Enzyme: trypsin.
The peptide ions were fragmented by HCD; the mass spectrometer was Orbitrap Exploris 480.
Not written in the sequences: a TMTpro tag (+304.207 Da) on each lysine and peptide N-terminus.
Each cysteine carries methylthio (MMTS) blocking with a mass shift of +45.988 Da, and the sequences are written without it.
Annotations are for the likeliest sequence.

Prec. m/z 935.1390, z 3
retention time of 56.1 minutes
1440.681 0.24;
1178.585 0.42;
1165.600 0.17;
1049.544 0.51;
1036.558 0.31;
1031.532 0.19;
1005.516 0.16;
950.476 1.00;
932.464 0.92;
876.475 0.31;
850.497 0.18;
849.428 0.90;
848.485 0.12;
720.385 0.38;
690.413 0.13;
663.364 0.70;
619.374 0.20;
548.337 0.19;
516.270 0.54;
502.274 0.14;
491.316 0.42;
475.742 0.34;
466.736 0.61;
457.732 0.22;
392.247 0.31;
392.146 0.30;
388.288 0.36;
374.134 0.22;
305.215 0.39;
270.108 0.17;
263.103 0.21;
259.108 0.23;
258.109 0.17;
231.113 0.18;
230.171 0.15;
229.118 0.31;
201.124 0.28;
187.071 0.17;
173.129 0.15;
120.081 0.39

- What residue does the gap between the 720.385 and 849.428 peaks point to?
  Peak-to-peak difference 129.043; matches glutamate (E), residue mass 129.043.

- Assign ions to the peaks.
  y(6)+ = 850.497 | y(8)+ = 1036.558 | y(9)+ = 1165.600 | b(1)+ = 392.247 | b(2)+ = 491.316 | b(3)+ = 548.337 | b(4)+ = 663.364 | b(5)+ = 720.385 | b(6)+ = 849.428 | b(7)+ = 950.476 | b(8)+ = 1049.544 | b(9)+ = 1178.585 | b(11)+ = 1440.681 | b(7)-H2O+ = 932.464 | b(8)-H2O+ = 1031.532 | int. TV-CO = 173.129 | int. GE = 187.071 | int. TV = 201.124 | int. VE = 229.118 | int. GAE = 258.109 | int. FD = 263.103 | int. EFD-H2O = 374.134 | int. EFD = 392.146 | int. GEK = 619.374 | int. EKGA = 690.413 | imm(F) = 120.081 | cleaved tag = 305.215

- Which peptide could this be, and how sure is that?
  SVGDGETVEFDVVEGEKGAEAA (99%)

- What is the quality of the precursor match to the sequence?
  The deviation from the calculated m/z of 935.1425 is -3.7 ppm.